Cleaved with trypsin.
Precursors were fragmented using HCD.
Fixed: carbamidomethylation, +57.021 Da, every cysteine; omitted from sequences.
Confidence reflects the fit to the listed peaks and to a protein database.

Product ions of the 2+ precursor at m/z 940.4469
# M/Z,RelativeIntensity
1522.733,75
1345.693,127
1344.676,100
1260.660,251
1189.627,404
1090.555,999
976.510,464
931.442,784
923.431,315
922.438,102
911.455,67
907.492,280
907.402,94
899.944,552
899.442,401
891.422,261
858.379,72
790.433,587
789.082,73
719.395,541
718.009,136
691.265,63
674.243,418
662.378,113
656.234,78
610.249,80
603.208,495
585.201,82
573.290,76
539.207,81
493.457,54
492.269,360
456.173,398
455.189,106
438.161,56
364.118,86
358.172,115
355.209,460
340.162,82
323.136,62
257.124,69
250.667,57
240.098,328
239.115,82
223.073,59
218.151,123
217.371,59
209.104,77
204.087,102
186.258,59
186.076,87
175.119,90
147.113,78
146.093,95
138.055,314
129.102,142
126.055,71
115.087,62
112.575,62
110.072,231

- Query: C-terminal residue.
  Lysine, symbol K.

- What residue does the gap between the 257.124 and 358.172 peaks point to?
  The gap comes to 101.048. The residue that fits is threonine (T), residue mass 101.048.

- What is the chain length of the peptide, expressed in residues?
  It has 17 residues.

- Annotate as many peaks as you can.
  147.113	y_1+ +K
218.151	y_2+ +A
355.209	y_3+ +H
492.269	y_4+ +H
662.378	y_6+ +GL
719.395	y_7+ +G
790.433	y_8+ +A
976.510	y_9+ +W
1090.555	y_10+ +N
1189.627	y_11+ +V
1260.660	y_12+ +A
1522.733	y_14+ +DM[Oxidation]
257.124	b_2+ +QQ
358.172	b_3+ +T
129.102	y_1-H2O+
239.115	b_2-H2O+
240.098	b_2-NH3+
340.162	b_3-H2O+
455.189	b_4-H2O+
456.173	b_4-NH3+
603.208	b_5-NH3+
674.243	b_6-NH3+
931.442	precursor-H2O++
209.104	HA internal
364.118	TDM[Oxidation] internal
110.072	imm(H)

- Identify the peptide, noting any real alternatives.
  QQTDM[Oxidation]AVNWAGGLHHAK
Reliability: 99%